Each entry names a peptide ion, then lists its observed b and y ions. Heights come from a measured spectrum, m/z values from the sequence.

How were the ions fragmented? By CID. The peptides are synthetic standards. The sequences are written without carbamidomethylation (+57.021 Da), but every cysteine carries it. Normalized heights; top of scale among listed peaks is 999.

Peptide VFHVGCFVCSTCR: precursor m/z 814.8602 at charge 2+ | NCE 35
247.144 ... 20 b2
384.203 ... 220 b3
391.668 ... 40 y6^2
424.200 ... 10 b7^2
436.197 ... 40 y3
465.202 ... 20 y7^2
473.734 ... 40 b8^2
483.271 ... 220 b4
523.229 ... 110 y4
540.293 ... 80 b5
545.217 ... 40 y8^2
553.749 ... 50 b9^2
573.728 ... 40 y9^2
597.265 ... 30 b10^2
623.262 ... 30 y10^2
683.260 ... 330 y5
691.792 ... 709 y11^2
700.324 ... 190 b6
727.804 ... 40 b12^2
765.326 ... 100 y12^2
782.328 ... 999 y6
847.392 ... 70 b7
929.397 ... 120 y7
946.460 ... 150 b8
1089.427 ... 120 y8
1106.491 ... 50 b9
1146.449 ... 819 y9
1193.523 ... 10 b10
1245.517 ... 330 y10
1382.576 ... 40 y11
1454.601 ... 30 b12

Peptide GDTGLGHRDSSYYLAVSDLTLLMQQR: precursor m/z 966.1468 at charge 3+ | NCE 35
303.178 ... 30 y2
431.236 ... 150 y3
562.277 ... 370 y4
675.361 ... 350 y5
705.308 ... 60 b13^2
744.416 ... 10 y13^2
761.850 ... 90 b14^2
788.445 ... 200 y6
797.368 ... 350 b15^2
846.902 ... 220 b16^2
889.492 ... 200 y7
890.418 ... 250 b17^2
909.417 ... 20 b9
947.932 ... 320 b18^2
950.995 ... 20 y16^2
996.449 ... 20 b10
1002.576 ... 80 y8
1004.474 ... 310 b19^2
1054.998 ... 290 b20^2
1111.540 ... 440 b21^2
1117.603 ... 90 y9
1130.076 ... 10 y19^2
1168.082 ... 999 b22^2
1204.635 ... 180 y10
1233.602 ... 599 b23^2
1283.658 ... 20 y22^2
1297.631 ... 260 b24^2
1303.704 ... 60 y11
1312.168 ... 10 y23^2
1361.661 ... 140 b25^2
1362.692 ... 110 y24^2
1374.741 ... 30 y12
1409.608 ... 10 b13

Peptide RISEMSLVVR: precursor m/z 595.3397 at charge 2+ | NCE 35
175.119 ... 300 y1
270.192 ... 90 b2
274.187 ... 70 y2
287.190 ... 20 y5^2
309.157 ... 30 b5^2
352.673 ... 20 b6^2
352.710 ... 30 y6^2
357.224 ... 50 b3
373.256 ... 100 y3
409.215 ... 70 b7^2
417.231 ... 50 y7^2
458.750 ... 190 b8^2
460.747 ... 60 y8^2
486.340 ... 569 y4
508.284 ... 100 b9^2
517.289 ... 200 y9^2
573.372 ... 689 y5
617.308 ... 110 b5
704.412 ... 829 y6
817.424 ... 629 b7
833.455 ... 130 y7
916.492 ... 839 b8
920.487 ... 509 y8
1015.560 ... 999 b9
1033.571 ... 460 y9

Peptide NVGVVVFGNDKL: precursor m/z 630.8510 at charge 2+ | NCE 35
214.119 ... 230 b2
260.197 ... 60 y2
271.140 ... 240 b3
370.208 ... 450 b4
375.224 ... 70 y3
396.716 ... 30 y7^2
446.250 ... 30 y8^2
469.277 ... 340 b5
489.267 ... 130 y4
495.785 ... 10 y9^2
524.295 ... 50 y10^2
546.288 ... 549 y5
565.304 ... 759 b11^2
568.345 ... 500 b6
573.830 ... 290 y11^2
693.357 ... 589 y6
715.414 ... 290 b7
772.435 ... 60 b8
792.425 ... 649 y7
886.478 ... 80 b9
891.493 ... 999 y8
990.562 ... 130 y9
1001.505 ... 210 b10
1047.583 ... 979 y10
1129.600 ... 110 b11
1146.652 ... 20 y11

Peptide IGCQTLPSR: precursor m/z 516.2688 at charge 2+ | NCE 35
171.113 ... 20 b2
175.119 ... 60 y1
262.151 ... 50 y2
331.143 ... 539 b3
359.204 ... 999 y3
431.216 ... 330 y7^2
459.202 ... 210 b4
472.288 ... 190 y4
560.250 ... 60 b5
573.336 ... 310 y5
673.334 ... 270 b6
701.394 ... 200 y6
770.387 ... 30 b7
857.419 ... 20 b8
861.425 ... 50 y7
918.446 ... 90 y8

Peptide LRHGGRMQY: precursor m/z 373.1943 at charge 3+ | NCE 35
182.081 ... 200 y1
204.129 ... 110 b3^2
232.640 ... 30 b4^2
261.151 ... 30 b5^2
270.192 ... 70 b2
339.201 ... 90 b6^2
356.166 ... 90 y6^2
404.722 ... 110 b7^2
407.251 ... 80 b3
424.695 ... 80 y7^2
468.751 ... 999 b8^2
502.746 ... 50 y8^2
654.303 ... 20 y5
711.324 ... 60 y6

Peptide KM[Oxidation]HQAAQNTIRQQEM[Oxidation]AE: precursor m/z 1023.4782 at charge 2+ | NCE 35
776.394 ... 67 b13^2
840.915 ... 100 b14^2
885.913 ... 266 y15^2
907.394 ... 100 y7
914.433 ... 67 b15^2
949.952 ... 200 b16^2
959.431 ... 999 y16^2
1121.526 ... 33 y9
1235.568 ... 33 y10
1434.664 ... 67 y12
1505.701 ... 67 y13

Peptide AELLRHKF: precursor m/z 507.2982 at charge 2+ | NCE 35
166.086 ... 20 y1
201.087 ... 70 b2
294.181 ... 70 y2
314.171 ... 50 b3
350.716 ... 10 y5^2
360.711 ... 10 b6^2
407.258 ... 280 y6^2
424.759 ... 999 b7^2
431.240 ... 50 y3
471.780 ... 40 y7^2
583.356 ... 70 b5
587.341 ... 60 y4
700.425 ... 70 y5
720.415 ... 220 b6
813.509 ... 60 y6
848.510 ... 20 b7

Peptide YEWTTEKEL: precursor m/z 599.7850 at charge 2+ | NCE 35
261.145 ... 40 y2
293.113 ... 270 b2
310.169 ... 30 y5^2
389.239 ... 90 y3
453.732 ... 50 y7^2
469.716 ... 80 b7^2
479.193 ... 120 b3
518.282 ... 110 y4
534.238 ... 999 b8^2
580.240 ... 70 b4
619.330 ... 110 y5
681.288 ... 30 b5
720.377 ... 180 y6
810.330 ... 70 b6
906.457 ... 539 y7
938.425 ... 90 b7
1067.468 ... 210 b8

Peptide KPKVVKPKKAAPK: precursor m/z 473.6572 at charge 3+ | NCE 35
226.155 ... 71 b2
244.166 ... 29 y2
340.745 ... 29 b6^2
354.250 ... 29 b3
370.245 ... 114 y7^2
434.292 ... 43 y8^2
453.318 ... 71 b4
483.827 ... 14 y9^2
514.335 ... 43 y5
533.361 ... 57 y10^2
552.387 ... 57 b5
552.884 ... 29 b10^2
588.403 ... 228 b11^2
597.408 ... 200 y11^2
636.929 ... 200 b12^2
645.935 ... 999 y12^2
680.482 ... 43 b6
739.482 ... 71 y7
867.577 ... 14 y8